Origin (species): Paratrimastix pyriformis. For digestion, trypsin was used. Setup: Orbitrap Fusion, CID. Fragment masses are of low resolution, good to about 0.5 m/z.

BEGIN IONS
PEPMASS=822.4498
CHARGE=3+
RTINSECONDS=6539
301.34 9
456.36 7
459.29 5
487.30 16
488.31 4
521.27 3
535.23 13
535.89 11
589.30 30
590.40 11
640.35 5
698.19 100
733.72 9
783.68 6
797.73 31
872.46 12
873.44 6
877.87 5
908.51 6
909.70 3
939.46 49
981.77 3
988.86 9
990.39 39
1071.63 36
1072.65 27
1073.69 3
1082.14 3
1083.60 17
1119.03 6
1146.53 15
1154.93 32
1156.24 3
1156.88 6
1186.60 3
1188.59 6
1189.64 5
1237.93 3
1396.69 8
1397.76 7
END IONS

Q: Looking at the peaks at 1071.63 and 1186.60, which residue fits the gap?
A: That is a gap of 114.97, so it matches aspartate (D) (residue mass 115.03).

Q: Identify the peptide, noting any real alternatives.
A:
- (+229.16)-AWPQK(+229.16)PLDAQPADVWER (firm)

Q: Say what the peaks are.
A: y4 at 589.30; y7 +PAD at 872.46; y9 +AQ at 1071.63; y10 +D at 1186.60; y12 +PL at 1396.69; y15(2+) +PQK(+229.16) at 990.39; b1 +(+229.16)-A at 301.34; b2 +W at 487.30; b5(2+) +PQK(+229.16) at 535.23; b7(2+) +PL at 640.35; b8(2+) +D at 698.19; b9(2+) +A at 733.72; b10(2+) +Q at 797.73; b13(2+) +PAD at 939.46; b14(2+) +V at 988.86; b16(2+) +WE at 1146.53; a2 at 459.29; b2 isotope at 488.31; y4 isotope at 590.40; y7 isotope at 873.44; y9 isotope at 1072.65; y12 isotope at 1397.76

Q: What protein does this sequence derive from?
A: Thioesterase domain-containing protein (PAPYR_4309, A0ABQ8UK38), residues 164 to 180.

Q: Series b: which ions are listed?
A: b1, b2, b5, b7, b8, b9, b10, b13, b14 and b16.